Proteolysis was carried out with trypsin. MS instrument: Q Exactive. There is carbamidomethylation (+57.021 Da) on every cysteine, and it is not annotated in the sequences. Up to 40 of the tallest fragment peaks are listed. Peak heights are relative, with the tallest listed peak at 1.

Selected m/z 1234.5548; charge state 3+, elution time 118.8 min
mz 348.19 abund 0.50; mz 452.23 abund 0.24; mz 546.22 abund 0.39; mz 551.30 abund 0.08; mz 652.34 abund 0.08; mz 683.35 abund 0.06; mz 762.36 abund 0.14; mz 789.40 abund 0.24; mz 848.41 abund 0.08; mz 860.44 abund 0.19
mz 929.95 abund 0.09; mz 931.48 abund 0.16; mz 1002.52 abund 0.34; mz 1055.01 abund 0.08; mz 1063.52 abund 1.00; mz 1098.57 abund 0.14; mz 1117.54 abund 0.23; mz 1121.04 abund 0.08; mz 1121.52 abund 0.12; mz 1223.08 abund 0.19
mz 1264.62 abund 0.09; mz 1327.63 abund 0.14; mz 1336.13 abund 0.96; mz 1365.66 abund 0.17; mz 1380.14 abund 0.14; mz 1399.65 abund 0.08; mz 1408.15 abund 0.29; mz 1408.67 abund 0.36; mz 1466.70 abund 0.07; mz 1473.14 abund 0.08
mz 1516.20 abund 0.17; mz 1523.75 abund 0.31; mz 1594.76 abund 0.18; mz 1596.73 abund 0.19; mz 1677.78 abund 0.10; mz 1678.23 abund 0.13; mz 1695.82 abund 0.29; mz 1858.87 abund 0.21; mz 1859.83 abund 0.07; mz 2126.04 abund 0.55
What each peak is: y3 +YNR at 452.23 | y4 +V at 551.30 | y5 +T at 652.34 | y6 +H at 789.40 | y7 +A at 860.44 | y8 +A at 931.48 | y9 +A at 1002.52 | y10 +D at 1117.54 | y11 +F at 1264.62 | y12 +T at 1365.66 | y13 +T at 1466.70 | y14++ +G at 762.36 | y15 +A at 1594.76 | y16 +T at 1695.82 | y16++ at 848.41 | y17 +Y at 1858.87 | y17++ at 929.95 | y20 +PGL at 2126.04 | y20++ at 1063.52 | y21++ +D at 1121.04 | y23++ +GF at 1223.08 | y25++ +PE at 1336.13 | y27++ +GS at 1408.15 | y29++ +SE at 1516.20 | b3 +TFV at 348.19 | y20-NH3++ at 1055.01 | y25-NH3++ at 1327.63 | y27-NH3++ at 1399.65
Call: TFVYCSEGSPEGFDPGLYTAGTTFDAAAHTVYNR
Assignment confidence: secure, 99%
Modifications: only the fixed ones | Monoisotopic mass: 3700.6416 Da | Intensity explained: 77% | Bond coverage: 22 of 33 | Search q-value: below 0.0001 | Observed mass: 3700.643 Da | Order not fixed by the main ion series: T1-V3, Y4-C5, S6-E7, G8-S9, P10-E11, G12-F13, P15-L17, Y32-R34